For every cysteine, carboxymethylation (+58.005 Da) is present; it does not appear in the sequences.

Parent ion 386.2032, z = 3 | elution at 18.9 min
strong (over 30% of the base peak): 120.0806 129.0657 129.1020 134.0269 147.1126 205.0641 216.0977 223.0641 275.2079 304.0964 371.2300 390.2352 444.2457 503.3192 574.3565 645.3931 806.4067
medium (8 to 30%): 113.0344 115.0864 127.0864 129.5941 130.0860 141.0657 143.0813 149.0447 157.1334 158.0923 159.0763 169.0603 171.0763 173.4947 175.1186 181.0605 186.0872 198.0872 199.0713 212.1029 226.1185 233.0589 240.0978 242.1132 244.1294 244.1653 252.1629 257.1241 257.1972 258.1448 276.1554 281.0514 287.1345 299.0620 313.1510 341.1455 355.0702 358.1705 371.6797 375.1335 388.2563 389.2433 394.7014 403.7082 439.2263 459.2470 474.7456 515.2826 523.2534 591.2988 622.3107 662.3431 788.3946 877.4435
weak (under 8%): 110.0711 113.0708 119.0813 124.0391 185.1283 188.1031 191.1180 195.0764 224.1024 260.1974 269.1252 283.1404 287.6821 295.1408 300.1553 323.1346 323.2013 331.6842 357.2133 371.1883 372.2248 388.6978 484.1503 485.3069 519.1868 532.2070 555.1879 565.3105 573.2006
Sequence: QDPQNADLKK
P(correct): 0.95
Formula: C48H81N15O18 | Mass error: -0.5 ppm | Matched intensity: 27% | Backbone bonds with an ion: 5 of 9 | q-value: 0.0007 | Order not shown by the fragments: Q1-P3, Q4-N5, D7-L8
Peak identities:
275.2079  y2
129.1020  y1-H2O
574.3565  y5
503.3192  y4
147.1126  y1
216.0977  a2
313.1510  a3
130.0860  y1-NH3
129.5941  y2-NH3(2+)
257.1972  y2-H2O
341.1455  b3
252.1629  y4(2+)
300.1553  ADL internal
323.1346  b3-H2O
287.6821  y5(2+)
357.2133  DLK internal
485.3069  y4-H2O

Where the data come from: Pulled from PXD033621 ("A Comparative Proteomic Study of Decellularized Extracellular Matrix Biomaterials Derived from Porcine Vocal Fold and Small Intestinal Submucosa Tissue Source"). Taxon: Sus scrofa. Sample conditions: material: vocal fold; treatment: decellularized. Proteins were subjected to digestion with trypsin. The mass spectrometer used for acquisition was Orbitrap Fusion.